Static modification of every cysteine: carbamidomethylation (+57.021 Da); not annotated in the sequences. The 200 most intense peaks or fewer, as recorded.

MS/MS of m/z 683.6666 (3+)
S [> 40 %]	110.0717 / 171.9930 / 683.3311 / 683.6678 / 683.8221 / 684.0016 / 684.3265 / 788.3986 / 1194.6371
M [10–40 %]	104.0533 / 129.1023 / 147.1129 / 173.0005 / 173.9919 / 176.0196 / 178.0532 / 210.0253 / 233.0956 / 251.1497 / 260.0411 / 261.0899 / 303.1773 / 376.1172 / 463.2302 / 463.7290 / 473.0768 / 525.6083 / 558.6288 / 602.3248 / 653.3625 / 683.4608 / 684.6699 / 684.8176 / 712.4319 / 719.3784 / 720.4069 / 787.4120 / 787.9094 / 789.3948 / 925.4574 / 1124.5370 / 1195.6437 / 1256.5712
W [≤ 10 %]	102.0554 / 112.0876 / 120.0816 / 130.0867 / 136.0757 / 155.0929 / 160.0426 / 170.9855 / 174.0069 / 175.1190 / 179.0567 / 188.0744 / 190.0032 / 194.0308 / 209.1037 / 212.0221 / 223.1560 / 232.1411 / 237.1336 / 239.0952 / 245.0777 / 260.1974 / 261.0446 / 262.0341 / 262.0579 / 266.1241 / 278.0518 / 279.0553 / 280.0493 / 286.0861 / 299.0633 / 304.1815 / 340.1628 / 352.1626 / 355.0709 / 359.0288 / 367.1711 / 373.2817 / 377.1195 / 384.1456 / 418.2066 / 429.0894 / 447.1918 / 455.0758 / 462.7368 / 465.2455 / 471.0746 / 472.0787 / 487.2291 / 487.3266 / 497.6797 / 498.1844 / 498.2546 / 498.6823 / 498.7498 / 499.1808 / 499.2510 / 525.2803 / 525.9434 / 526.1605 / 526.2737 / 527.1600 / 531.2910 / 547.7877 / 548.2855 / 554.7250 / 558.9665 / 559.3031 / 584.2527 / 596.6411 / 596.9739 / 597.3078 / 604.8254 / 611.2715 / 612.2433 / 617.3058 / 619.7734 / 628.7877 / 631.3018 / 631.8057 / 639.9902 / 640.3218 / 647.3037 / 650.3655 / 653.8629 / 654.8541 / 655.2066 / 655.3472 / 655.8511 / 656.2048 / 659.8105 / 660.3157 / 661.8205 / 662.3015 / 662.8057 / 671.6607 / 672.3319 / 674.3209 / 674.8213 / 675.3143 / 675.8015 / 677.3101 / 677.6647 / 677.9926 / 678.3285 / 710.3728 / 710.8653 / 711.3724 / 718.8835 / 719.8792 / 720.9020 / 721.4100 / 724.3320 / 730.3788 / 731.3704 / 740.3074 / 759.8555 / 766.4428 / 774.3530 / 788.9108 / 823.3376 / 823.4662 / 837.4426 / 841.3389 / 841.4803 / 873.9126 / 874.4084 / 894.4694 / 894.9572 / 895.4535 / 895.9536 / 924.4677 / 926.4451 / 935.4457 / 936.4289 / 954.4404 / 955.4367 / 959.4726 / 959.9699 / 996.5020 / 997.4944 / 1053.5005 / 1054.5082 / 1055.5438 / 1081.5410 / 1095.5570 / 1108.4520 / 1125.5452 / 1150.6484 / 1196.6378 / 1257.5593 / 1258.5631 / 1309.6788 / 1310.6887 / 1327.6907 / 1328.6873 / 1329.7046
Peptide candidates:
* MEDVHQTLVAHGQ(deam)ALDAGR 99%
Mods: deamidation on Q13
Molecular formula: C85H137N27O30S
Calculated mass: 2047.9745 Da
Intensity explained: 44%
Measured neutral mass: 2047.978 Da
Peak labels: 102.06 immonium E, 104.05 immonium M, 110.07 immonium H, 112.09 immonium R-NH3, 175.12 y1, 209.10 AH internal, 232.14 y2, 233.10 a2, 237.13 VH internal, 245.08 ED internal, 261.09 b2, 266.12 HQ internal, 303.18 y3, 304.18 y3 isotope, 352.16 DVH internal, 367.17 HQT internal, 376.12 b3, 377.12 b3 isotope, 418.21 y4, 463.23 y9++, 463.73 y9++ isotope, 498.75 y10++, 499.25 y10++ isotope, 531.29 y5, 548.29 y11++, 558.63 y16+++, 558.97 y16+++ isotope, 559.30 y16+++ 2nd isotope, 584.25 a5, 596.97 y17+++, 597.31 y17+++ isotope, 602.32 y6, 604.83 y12++, 612.24 b5, 631.30 b11++, 631.81 b11++ isotope, 639.99 y18+++, 640.32 y18+++ isotope, 655.35 y13++, 655.85 y13++ isotope, 659.81 b12++, 660.32 b12++ isotope, 677.66 precursor-H2O+++, 683.67 precursor+++, 684.00 precursor+++ isotope, 710.37 y14-H2O++, 710.87 y14-NH3++, 711.37 y14-NH3++ isotope, 719.38 y14++, 719.88 y14++ isotope, 724.33 b13++, 731.37 y7, 740.31 b6, 759.86 b14++, 787.91 y15++, 788.40 y8, 789.39 y8 isotope, 823.34 b7-H2O, 837.44 y16++, 841.34 b7, 873.91 b16++, 874.41 b16++ isotope, 894.96 y17++, 895.45 y17++ isotope, 895.95 y17++ 2nd isotope, 925.46 y9, 926.45 a8, 936.43 b8-H2O, 954.44 b8, 955.44 b8 isotope, 959.47 y18++, 959.97 y18++ isotope, 996.50 y10, 1053.50 b9, 1054.51 b9 isotope, 1095.56 y11, 1124.54 b10, 1125.55 b10 isotope, 1309.68 y13, 1310.69 y13 isotope

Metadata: The sample was obtained from Homo sapiens. Recorded for this sample: strain: HUVEC; material: endothelial cell lysate immunoprecipitate; treatment: untreated; time: 0 min; method: nanoLC-MS/MS Q Exactive, label-free DDA. The digestion used trypsin. The data were collected using HCD fragmentation.